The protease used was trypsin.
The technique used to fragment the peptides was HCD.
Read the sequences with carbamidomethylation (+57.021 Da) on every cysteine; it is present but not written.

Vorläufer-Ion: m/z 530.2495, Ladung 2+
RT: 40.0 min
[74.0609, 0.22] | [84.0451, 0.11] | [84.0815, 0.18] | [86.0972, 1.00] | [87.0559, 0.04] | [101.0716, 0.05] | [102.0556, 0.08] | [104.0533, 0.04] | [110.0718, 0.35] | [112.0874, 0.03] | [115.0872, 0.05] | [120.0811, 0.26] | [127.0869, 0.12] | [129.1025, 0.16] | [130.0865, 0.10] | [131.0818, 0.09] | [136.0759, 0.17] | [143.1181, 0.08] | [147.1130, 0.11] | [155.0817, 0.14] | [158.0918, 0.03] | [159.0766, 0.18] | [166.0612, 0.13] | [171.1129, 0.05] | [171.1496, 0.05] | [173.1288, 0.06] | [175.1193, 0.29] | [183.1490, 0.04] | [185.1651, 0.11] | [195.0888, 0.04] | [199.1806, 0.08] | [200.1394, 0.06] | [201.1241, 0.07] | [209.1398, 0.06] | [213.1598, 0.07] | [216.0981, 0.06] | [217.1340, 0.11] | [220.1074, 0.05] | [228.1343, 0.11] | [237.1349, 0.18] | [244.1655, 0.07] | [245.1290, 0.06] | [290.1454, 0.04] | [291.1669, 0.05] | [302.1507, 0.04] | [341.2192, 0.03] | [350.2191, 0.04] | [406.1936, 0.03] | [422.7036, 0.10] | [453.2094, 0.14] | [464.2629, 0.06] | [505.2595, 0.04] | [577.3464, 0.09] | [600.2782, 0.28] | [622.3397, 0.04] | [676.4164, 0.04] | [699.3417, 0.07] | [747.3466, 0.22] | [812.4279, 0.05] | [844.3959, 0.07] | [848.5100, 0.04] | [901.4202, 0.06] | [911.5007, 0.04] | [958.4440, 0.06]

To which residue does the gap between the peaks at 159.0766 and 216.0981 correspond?
The gap amounts to 57.0215; the matching residue is glycine (G) at residue mass 57.0215.

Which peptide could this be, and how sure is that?
  TGGPFFYDR, 99%

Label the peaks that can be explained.
y1 (175.12), y2 (290.15), y3 (453.21), y4 (600.28), y5 (747.35), y6 (844.40), y6^2 (422.70), y7 (901.42), y8 (958.44), b2 (159.08), b3 (216.10), y1-NH3 (158.09), a1 (74.06), a2 (131.08), internal GPF (302.15), immonium R-NH3 (112.09), immonium F (120.08), immonium Y (136.08)

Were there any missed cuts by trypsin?
No missed cleavages.

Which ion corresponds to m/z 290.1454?
m/z 290.1454 is assigned as y2, that is, the last 2 residues (DR), charge 1+.

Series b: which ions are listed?
b2 and b3.